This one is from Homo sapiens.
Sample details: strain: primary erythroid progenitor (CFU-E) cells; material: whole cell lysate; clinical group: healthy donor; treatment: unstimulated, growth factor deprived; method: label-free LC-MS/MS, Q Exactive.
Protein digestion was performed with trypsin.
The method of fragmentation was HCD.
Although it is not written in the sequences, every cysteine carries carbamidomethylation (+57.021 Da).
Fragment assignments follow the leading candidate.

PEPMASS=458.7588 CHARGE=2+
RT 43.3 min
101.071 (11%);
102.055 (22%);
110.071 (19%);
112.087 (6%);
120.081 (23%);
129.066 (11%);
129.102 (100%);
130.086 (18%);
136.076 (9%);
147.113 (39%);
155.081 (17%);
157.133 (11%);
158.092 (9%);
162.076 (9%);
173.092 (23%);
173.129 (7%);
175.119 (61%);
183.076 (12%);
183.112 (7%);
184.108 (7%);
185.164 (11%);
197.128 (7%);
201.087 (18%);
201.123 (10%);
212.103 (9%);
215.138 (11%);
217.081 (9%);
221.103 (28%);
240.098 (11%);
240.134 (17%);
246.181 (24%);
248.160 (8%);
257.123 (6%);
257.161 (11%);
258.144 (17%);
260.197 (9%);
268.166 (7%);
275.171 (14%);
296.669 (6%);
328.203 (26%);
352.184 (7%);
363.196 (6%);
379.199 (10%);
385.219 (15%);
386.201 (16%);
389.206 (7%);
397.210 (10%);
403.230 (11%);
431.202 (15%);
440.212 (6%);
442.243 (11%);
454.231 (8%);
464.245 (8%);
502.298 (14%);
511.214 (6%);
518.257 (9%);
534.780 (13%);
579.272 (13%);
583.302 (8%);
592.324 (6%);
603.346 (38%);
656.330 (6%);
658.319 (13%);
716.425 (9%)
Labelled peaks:
| m/z | ion |
|---|---|
| 147.11 | y1 +K |
| 275.17 | y2 +Q |
| 403.23 | y3 +Q |
| 502.30 | y4 +V |
| 603.35 | y5 +T |
| 716.43 | y6 +I |
| 201.09 | b2 +EA |
| 129.10 | y1-H2O |
| 130.09 | y1-NH3 |
| 257.16 | y2-H2O |
| 258.14 | y2-NH3 |
| 385.22 | y3-H2O |
| 386.20 | y3-NH3 |
| 183.08 | b2-H2O |
| 397.21 | b4-H2O |
| 102.06 | a1 |
| 173.09 | a2 |
| 101.07 | Q immonium |
Match: EAITVQQK
Est. probability: 0.99
Modified residues: none; Chemical formula: C39H69N11O14; Precursor error: +0.5 ppm; Matched intensity: 42%; Bonds covered: 6 of 7; Protein: Interleukin-1 receptor-associated kinase 4 (IRAK4, Q9NWZ3); Taxon: Homo sapiens; Neutral mass: 915.503 Da; Order not fixed by the main ion series: E1-A2